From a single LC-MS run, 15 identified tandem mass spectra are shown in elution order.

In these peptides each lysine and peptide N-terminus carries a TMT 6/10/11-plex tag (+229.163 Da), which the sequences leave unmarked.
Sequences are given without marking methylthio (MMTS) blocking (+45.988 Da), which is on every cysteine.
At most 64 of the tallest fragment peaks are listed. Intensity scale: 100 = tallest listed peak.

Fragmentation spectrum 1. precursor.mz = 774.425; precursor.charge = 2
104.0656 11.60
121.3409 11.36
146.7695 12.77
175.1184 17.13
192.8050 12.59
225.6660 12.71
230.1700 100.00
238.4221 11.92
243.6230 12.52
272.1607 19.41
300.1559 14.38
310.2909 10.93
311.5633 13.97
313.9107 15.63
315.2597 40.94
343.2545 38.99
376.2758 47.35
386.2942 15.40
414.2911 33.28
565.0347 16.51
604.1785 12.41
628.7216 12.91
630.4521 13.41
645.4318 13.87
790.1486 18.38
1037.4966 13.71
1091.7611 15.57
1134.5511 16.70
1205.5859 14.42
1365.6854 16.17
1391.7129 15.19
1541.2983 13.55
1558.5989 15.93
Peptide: LAPYSNELQQR
Estimated confidence: 0.90
Explained intensity: 44%
Bond coverage: 4 of 10
Order taken from the database: Y4-Q10
Explained peaks: y(1) = 175.1184, tag ion = 230.1700, a(1) = 315.2597, b(1) = 343.2545, a(2) = 386.2942, b(2) = 414.2911, y(8) = 1037.4966, y(9) = 1134.5511, y(10) = 1205.5859

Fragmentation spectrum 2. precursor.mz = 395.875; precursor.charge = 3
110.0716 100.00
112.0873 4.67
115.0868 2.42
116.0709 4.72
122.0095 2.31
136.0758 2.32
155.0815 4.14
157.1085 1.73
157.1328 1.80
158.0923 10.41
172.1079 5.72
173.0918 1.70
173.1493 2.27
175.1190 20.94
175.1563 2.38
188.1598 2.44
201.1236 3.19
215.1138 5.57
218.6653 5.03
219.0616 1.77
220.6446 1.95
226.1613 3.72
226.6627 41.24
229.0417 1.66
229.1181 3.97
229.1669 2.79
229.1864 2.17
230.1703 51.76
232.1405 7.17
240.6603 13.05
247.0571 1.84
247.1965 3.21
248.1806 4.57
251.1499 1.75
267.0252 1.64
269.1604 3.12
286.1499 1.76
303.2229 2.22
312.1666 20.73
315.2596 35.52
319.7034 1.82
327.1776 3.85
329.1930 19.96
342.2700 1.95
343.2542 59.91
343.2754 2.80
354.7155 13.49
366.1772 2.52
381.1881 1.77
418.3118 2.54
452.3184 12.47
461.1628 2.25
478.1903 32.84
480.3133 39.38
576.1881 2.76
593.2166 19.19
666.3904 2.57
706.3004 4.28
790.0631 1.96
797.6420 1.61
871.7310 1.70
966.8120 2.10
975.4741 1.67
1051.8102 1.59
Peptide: IHLDCPGR
Estimated confidence: 0.99
Explained intensity: 79%
Bond coverage: 7 of 7
Order taken from the database: none
Explained peaks: immonium H = 110.0716, immonium R-NH3 = 112.0873, int PG = 155.0815, y(1)-H2O = 157.1085, y(1)-NH3 = 158.0923, y(1) = 175.1190, int LD-CO = 201.1236, y(2)-NH3 = 215.1138, int CP-CO = 219.0616, int LD = 229.1181, tag ion = 230.1703, y(2) = 232.1405, b(2)++ = 240.6603, int CP = 247.0571, int HL = 251.1499, y(3)-NH3 = 312.1666, a(1) = 315.2596, y(3) = 329.1930, b(1) = 343.2542, b(4)++ = 354.7155, int HLD = 366.1772, a(2) = 452.3184, y(4)-NH3 = 461.1628, y(4) = 478.1903, b(2) = 480.3133, y(5)-NH3 = 576.1881, y(5) = 593.2166, y(6) = 706.3004

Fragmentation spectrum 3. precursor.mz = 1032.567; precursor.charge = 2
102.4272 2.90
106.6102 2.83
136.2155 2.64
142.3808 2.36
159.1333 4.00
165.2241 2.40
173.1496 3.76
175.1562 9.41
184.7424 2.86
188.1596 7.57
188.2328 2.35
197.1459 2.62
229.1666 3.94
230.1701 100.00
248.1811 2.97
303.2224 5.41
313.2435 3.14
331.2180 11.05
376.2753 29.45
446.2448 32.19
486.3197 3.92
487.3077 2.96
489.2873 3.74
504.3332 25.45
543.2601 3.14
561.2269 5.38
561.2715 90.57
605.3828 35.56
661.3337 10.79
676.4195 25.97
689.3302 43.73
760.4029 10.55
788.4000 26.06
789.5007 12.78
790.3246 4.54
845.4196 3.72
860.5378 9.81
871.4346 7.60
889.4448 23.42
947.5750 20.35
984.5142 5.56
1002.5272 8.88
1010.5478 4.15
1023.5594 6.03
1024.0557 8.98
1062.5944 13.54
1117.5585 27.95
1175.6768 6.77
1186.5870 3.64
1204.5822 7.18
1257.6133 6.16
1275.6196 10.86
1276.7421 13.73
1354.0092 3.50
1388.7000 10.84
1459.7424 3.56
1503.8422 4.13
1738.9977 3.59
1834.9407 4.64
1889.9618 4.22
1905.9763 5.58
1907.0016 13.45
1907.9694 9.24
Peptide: TDDQVTIDSALATQK
Estimated confidence: 0.99
Explained intensity: 85%
Bond coverage: 14 of 14
Order taken from the database: none
Explained peaks: tag ion = 230.1701, a(1) = 303.2224, b(1) = 331.2180, y(1) = 376.2753, b(2) = 446.2448, y(2)-H2O = 486.3197, y(2)-NH3 = 487.3077, y(2) = 504.3332, b(3)-H2O = 543.2601, b(3) = 561.2715, y(3) = 605.3828, a(4) = 661.3337, y(4) = 676.4195, b(4) = 689.3302, a(5) = 760.4029, b(5) = 788.4000, y(5) = 789.5007, y(6) = 860.5378, b(6)-H2O = 871.4346, b(6) = 889.4448, y(7) = 947.5750, b(7)-H2O = 984.5142, b(7) = 1002.5272, p-H2O++ = 1023.5594, p-NH3++ = 1024.0557, y(8) = 1062.5944, b(8) = 1117.5585, y(9) = 1175.6768, b(9)-H2O = 1186.5870, b(9) = 1204.5822, b(10)-H2O = 1257.6133, b(10) = 1275.6196, y(10) = 1276.7421, b(11) = 1388.7000, b(12) = 1459.7424, y(12) = 1503.8422

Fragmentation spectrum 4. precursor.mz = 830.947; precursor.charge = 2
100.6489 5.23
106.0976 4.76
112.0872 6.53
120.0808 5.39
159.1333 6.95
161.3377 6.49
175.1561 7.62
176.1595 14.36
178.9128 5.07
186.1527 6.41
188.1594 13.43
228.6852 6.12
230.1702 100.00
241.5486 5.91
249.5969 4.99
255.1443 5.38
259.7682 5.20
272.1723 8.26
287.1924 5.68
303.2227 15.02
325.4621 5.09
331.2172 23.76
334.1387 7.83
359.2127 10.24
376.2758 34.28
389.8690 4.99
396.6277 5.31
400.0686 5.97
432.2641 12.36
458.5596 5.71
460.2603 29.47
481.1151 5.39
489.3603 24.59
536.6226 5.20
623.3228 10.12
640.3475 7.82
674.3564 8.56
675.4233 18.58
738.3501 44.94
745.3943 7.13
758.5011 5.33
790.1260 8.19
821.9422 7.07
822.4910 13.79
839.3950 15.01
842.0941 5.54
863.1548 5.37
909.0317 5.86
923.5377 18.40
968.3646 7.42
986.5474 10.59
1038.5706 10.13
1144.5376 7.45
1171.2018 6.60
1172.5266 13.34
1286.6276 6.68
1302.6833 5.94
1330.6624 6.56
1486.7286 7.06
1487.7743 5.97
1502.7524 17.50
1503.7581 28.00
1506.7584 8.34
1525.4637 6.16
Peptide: TEYDTFGELK
Estimated confidence: 0.99
Explained intensity: 56%
Bond coverage: 8 of 9
Order taken from the database: G7-E8
Explained peaks: immonium F = 120.0808, tag ion = 230.1702, a(1) = 303.2227, b(1) = 331.2172, int FGE = 334.1387, y(1) = 376.2758, a(2) = 432.2641, b(2) = 460.2603, y(2) = 489.3603, b(3) = 623.3228, y(4) = 675.4233, b(4) = 738.3501, p-H2O++ = 821.9422, y(5) = 822.4910, b(5) = 839.3950, y(6) = 923.5377, y(7) = 1038.5706, a(8) = 1144.5376, b(8) = 1172.5266, y(9) = 1330.6624

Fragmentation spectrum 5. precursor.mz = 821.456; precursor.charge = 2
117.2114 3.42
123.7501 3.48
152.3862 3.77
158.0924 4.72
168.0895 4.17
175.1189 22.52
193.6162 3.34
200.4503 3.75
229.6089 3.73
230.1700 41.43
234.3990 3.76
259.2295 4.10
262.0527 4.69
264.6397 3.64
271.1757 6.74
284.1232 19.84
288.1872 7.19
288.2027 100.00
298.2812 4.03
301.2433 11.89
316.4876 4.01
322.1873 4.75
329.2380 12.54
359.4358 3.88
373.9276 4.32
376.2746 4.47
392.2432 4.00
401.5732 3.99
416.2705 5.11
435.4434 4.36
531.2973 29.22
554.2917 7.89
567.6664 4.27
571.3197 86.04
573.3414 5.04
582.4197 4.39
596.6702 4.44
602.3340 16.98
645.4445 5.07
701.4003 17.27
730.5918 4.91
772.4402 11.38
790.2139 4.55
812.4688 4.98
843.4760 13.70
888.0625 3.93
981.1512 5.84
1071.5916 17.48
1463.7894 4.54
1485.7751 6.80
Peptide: VSDAVAALDPADLR
Estimated confidence: 0.99
Explained intensity: 74%
Bond coverage: 10 of 13
Order taken from the database: L8-D9, P10-D12
Explained peaks: y(1)-NH3 = 158.0924, y(1) = 175.1189, tag ion = 230.1700, y(2)-NH3 = 271.1757, int DPA = 284.1232, y(2) = 288.2027, a(1) = 301.2433, b(1) = 329.2380, b(2) = 416.2705, b(3) = 531.2973, y(5)-NH3 = 554.2917, y(5) = 571.3197, b(4) = 602.3340, b(5) = 701.4003, b(6) = 772.4402, b(7) = 843.4760, b(9) = 1071.5916

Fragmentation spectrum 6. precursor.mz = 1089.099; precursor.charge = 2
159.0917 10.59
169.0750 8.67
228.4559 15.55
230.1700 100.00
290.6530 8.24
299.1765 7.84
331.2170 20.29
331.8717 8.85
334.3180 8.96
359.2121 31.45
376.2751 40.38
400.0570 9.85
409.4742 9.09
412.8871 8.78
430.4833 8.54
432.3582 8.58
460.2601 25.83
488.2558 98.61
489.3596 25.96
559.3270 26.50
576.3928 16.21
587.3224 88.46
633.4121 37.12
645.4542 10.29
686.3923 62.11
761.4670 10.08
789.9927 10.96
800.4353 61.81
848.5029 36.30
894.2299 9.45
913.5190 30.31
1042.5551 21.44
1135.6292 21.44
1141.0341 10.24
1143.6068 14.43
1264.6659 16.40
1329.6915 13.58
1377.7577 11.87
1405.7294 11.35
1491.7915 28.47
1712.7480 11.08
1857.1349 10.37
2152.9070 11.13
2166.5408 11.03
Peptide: EEVVNLETWSQGSLK
Estimated confidence: 0.99
Explained intensity: 81%
Bond coverage: 14 of 14
Order taken from the database: none
Explained peaks: immonium W = 159.0917, tag ion = 230.1700, a(1) = 331.2170, b(1) = 359.2121, y(1) = 376.2751, a(2) = 460.2601, b(2) = 488.2558, y(2) = 489.3596, a(3) = 559.3270, y(3) = 576.3928, b(3) = 587.3224, y(4) = 633.4121, b(4) = 686.3923, y(5) = 761.4670, b(5) = 800.4353, y(6) = 848.5029, b(6) = 913.5190, b(7) = 1042.5551, y(8) = 1135.6292, b(8) = 1143.6068, y(9) = 1264.6659, b(9) = 1329.6915, y(10) = 1377.7577, y(11) = 1491.7915

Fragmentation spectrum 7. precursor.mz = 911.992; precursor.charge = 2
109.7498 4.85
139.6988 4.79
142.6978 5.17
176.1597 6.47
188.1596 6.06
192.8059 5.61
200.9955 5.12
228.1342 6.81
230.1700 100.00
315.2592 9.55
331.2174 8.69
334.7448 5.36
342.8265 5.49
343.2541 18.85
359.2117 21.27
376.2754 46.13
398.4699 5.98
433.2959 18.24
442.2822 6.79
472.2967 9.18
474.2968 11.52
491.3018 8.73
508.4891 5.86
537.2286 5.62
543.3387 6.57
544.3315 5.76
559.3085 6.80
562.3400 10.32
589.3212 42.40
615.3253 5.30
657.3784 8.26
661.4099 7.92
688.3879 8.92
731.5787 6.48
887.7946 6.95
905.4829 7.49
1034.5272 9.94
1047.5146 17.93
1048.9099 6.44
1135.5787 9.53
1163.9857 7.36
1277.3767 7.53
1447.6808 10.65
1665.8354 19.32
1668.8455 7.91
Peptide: LMDVTEEVWDK
Estimated confidence: 0.99
Explained intensity: 55%
Bond coverage: 9 of 10
Order taken from the database: V8-W9
Explained peaks: tag ion = 230.1700, a(1) = 315.2592, b(1) = 343.2541, y(1) = 376.2754, b(2) = 474.2968, y(2) = 491.3018, b(3) = 589.3212, b(4) = 688.3879, y(5) = 905.4829, y(6) = 1034.5272, b(7) = 1047.5146, y(7) = 1135.5787, b(10) = 1447.6808

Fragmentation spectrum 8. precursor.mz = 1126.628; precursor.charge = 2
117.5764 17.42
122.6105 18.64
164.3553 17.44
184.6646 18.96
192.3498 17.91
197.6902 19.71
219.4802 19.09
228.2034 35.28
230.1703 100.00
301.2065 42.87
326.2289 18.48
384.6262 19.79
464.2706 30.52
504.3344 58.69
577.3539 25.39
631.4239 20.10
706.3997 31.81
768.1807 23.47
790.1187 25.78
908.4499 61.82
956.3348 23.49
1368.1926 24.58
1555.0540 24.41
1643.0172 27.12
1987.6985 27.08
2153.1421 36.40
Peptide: AYLESDVAISEELVQK
Estimated confidence: 0.90
Explained intensity: 45%
Bond coverage: 6 of 15
Order taken from the database: S5-D6, V7-V14, Q15-K16
Explained peaks: tag ion = 230.1703, b(1) = 301.2065, b(2) = 464.2706, y(2) = 504.3344, b(3) = 577.3539, b(4) = 706.3997, b(6) = 908.4499

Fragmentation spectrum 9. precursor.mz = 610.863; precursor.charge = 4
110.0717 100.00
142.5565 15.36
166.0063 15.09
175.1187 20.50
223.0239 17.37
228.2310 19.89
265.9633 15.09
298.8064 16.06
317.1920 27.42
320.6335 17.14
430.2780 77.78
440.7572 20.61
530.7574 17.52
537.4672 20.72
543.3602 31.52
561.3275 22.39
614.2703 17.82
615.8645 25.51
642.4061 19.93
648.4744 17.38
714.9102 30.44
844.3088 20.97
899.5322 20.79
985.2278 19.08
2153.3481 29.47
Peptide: VALETHLQHLGLGGELILAAR
Estimated confidence: 0.90
Explained intensity: 57%
Bond coverage: 9 of 20
Order taken from the database: V1-E4, T5-H6, L7-Q8, H9-G11, G13-L16
Explained peaks: immonium H = 110.0717, y(1) = 175.1187, y(3) = 317.1920, y(4) = 430.2780, b(6)++ = 440.7572, y(5) = 543.3602, b(8)++ = 561.3275, b(4) = 642.4061, b(11)++ = 714.9102, y(9) = 899.5322

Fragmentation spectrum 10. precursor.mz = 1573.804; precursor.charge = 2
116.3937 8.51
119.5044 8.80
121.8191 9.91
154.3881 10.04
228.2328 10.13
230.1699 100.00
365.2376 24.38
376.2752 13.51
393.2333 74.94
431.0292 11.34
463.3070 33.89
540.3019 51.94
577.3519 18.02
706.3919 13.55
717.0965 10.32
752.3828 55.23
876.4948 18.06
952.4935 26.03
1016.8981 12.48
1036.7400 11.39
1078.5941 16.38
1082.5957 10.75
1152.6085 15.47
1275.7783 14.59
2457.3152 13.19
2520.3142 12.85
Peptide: YFPDVTVTWEVDGTTQTTGIENSK
Estimated confidence: 0.90
Explained intensity: 76%
Bond coverage: 11 of 23
Order taken from the database: P3-D4, V5-T6, V7-T8, W9-Q16, G19-I20
Explained peaks: tag ion = 230.1699, a(1) = 365.2376, y(1) = 376.2752, b(1) = 393.2333, y(2) = 463.3070, b(2) = 540.3019, y(3) = 577.3519, y(4) = 706.3919, b(4) = 752.3828, y(6) = 876.4948, b(6) = 952.4935, y(8) = 1078.5941, b(8) = 1152.6085

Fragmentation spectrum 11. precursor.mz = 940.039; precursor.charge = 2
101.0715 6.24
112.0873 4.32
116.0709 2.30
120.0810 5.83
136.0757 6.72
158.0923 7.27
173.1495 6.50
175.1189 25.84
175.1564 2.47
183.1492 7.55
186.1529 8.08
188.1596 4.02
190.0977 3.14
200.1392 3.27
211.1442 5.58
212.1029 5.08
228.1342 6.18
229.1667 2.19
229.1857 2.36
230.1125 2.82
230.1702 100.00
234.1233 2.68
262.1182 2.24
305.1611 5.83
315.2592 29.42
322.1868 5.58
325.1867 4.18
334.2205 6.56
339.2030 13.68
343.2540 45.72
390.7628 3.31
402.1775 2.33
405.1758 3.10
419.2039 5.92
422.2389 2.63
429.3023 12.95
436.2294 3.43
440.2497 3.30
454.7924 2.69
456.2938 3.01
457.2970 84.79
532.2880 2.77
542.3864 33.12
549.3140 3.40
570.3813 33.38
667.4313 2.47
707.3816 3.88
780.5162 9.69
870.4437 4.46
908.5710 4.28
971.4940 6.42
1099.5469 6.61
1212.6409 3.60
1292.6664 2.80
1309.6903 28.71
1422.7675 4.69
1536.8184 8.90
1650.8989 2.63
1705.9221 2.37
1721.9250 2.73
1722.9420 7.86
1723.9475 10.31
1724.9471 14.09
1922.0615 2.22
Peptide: INLPIQTYSALNFR
Estimated confidence: 0.99
Explained intensity: 85%
Bond coverage: 12 of 13
Order taken from the database: S9-A10
Explained peaks: immonium Q = 101.0715, immonium R-NH3 = 112.0873, immonium F = 120.0810, immonium Y = 136.0757, y(1)-NH3 = 158.0923, y(1) = 175.1189, int LP-CO = 183.1492, int NL-CO = 200.1392, int LP = 211.1442, int QT-H2O = 212.1029, int NL = 228.1342, int QT = 230.1125, tag ion = 230.1702, int NF-CO = 234.1233, int NF = 262.1182, y(2)-NH3 = 305.1611, a(1) = 315.2592, y(2) = 322.1868, int NLP = 325.1867, int PIQ = 339.2030, b(1) = 343.2540, y(3)-NH3 = 419.2039, a(2) = 429.3023, y(3) = 436.2294, int PIQT = 440.2497, b(2) = 457.2970, y(4)-NH3 = 532.2880, a(3) = 542.3864, y(4) = 549.3140, b(3) = 570.3813, b(4) = 667.4313, y(6) = 707.3816, b(5) = 780.5162, y(7) = 870.4437, b(6) = 908.5710, y(8) = 971.4940, y(9) = 1099.5469, y(10) = 1212.6409, y(11)-NH3 = 1292.6664, y(11) = 1309.6903, y(12) = 1422.7675, y(13) = 1536.8184

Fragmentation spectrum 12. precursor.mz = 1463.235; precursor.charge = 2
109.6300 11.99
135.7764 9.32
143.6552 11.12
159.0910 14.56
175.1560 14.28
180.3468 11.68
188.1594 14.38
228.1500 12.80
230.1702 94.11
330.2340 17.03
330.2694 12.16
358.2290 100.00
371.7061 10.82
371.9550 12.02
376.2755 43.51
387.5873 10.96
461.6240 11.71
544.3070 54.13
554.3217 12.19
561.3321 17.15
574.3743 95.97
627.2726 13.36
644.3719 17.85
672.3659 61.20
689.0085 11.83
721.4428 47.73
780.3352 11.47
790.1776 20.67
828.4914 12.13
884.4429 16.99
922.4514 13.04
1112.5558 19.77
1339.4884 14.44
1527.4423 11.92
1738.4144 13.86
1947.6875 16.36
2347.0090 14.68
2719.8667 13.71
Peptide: QWQPDVEWAEQYGGAVMFPTK
Estimated confidence: 0.90
Explained intensity: 65%
Bond coverage: 8 of 20
Order taken from the database: P4-D5, V6-E7, W8-M17, P19-T20
Explained peaks: immonium W = 159.0910, tag ion = 230.1702, a(1) = 330.2340, b(1) = 358.2290, y(1) = 376.2755, b(2) = 544.3070, y(3) = 574.3743, int PDVEW = 627.2726, a(3) = 644.3719, b(3) = 672.3659, y(4) = 721.4428, b(5) = 884.4429, b(7) = 1112.5558

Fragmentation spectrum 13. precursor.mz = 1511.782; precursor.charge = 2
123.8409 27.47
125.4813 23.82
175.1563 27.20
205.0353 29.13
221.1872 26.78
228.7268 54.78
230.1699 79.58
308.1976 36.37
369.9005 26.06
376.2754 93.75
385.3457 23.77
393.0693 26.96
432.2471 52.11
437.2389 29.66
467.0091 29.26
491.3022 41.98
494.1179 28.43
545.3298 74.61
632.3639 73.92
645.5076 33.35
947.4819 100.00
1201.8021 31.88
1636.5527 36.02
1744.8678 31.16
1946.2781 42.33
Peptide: AMLSWEPPLEDGGSEITNYIVDK
Estimated confidence: 0.90
Explained intensity: 54%
Bond coverage: 6 of 22
Order taken from the database: A1-M2, W5-E6, P7-V21
Explained peaks: tag ion = 230.1699, int PPL = 308.1976, y(1) = 376.2754, b(2) = 432.2471, int EPPL = 437.2389, y(2) = 491.3022, b(3) = 545.3298, b(4) = 632.3639, b(6) = 947.4819

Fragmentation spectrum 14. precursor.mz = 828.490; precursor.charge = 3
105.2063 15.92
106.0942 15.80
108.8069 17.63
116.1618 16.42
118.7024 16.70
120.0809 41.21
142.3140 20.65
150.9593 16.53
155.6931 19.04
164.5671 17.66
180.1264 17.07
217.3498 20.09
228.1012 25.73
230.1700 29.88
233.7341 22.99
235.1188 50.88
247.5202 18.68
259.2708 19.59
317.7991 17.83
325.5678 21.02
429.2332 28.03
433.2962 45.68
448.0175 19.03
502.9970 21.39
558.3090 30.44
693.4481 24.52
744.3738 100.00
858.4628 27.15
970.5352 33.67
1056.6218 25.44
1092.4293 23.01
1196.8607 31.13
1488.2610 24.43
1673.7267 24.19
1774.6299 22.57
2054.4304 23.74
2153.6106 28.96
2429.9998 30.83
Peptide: AAADADILIFVVPHQFIGK
Estimated confidence: 0.90
Explained intensity: 32%
Bond coverage: 5 of 18
Order taken from the database: A1-D4, A5-D6, I9-Q15, F16-I17, G18-K19
Explained peaks: immonium F = 120.0809, y(1)-NH3++ = 180.1264, tag ion = 230.1700, y(2) = 433.2962, b(4) = 558.3090, y(4) = 693.4481, b(6) = 744.3738, b(8) = 970.5352

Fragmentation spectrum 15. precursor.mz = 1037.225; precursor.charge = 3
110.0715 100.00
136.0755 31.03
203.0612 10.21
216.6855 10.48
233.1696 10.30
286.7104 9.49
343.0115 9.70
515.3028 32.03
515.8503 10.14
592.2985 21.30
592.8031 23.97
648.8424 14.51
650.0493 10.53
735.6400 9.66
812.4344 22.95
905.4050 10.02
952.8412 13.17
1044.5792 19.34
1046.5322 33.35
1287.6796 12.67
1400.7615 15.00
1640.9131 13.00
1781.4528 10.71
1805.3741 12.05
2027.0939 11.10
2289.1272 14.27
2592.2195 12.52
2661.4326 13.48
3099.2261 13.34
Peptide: LGDPAEYAHLAQTIIENPFLNGEVIR
Estimated confidence: 0.90
Explained intensity: 62%
Bond coverage: 8 of 25
Order taken from the database: L1-D3, P4-E6, Y7-A8, A11-I14, E16-N17, P18-R26
Explained peaks: immonium H = 110.0715, immonium Y = 136.0755, b(3) = 515.3028, b(9)++ = 592.2985, b(9)++ 13C = 592.8031, b(10)++ = 648.8424, b(6) = 812.4344, y(9) = 1044.5792, b(8) = 1046.5322, y(11) = 1287.6796, y(12) = 1400.7615

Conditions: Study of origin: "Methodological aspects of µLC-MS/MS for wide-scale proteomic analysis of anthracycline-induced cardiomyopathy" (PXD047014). The sample is from Oryctolagus cuniculus. Conditions of this sample: strain: New Zealand White; material: left ventricular myocardium; tmt channels: daunorubicin-treated and saline control, 3 animals each. The proteins had been digested by trypsin. Acquisition details: instrument Q Exactive, fragmentation HCD.